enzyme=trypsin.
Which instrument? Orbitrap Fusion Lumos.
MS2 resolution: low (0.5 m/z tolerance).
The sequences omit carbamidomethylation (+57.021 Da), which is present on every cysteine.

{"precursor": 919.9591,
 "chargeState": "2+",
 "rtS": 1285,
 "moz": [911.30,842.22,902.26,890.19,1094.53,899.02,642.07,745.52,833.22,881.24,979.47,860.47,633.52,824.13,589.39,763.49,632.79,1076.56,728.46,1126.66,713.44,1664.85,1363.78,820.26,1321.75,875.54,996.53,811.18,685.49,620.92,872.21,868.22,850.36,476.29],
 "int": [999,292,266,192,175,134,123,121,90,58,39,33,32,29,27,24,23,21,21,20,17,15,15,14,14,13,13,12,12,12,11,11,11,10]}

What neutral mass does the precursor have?
1837.904 Da, which is the difference m/z − 1.00728 multiplied by 2.

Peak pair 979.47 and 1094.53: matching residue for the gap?
The gap is 115.06, which matches aspartate (D), residue mass 115.03.

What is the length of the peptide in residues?
Residue count: 16.

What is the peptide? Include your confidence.
  SAPSVDRHEDLRETAR	near certain, 99%

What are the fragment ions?
y4 at 476.29; y10-H2O^2+ at 632.79; y10^2+ at 642.07; b7 at 713.44; y6-NH3 at 728.46; y6 at 745.52; b15-H2O^2+ at 824.13; b15^2+ at 833.22; y7 at 860.47; parent-H2O^2+ at 911.30; b9 at 979.47; b10-H2O at 1076.56; b10 at 1094.53; y9 at 1126.66; b12 at 1363.78; b15 at 1664.85

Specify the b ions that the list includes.
b7, b9, b10, b12 and b15.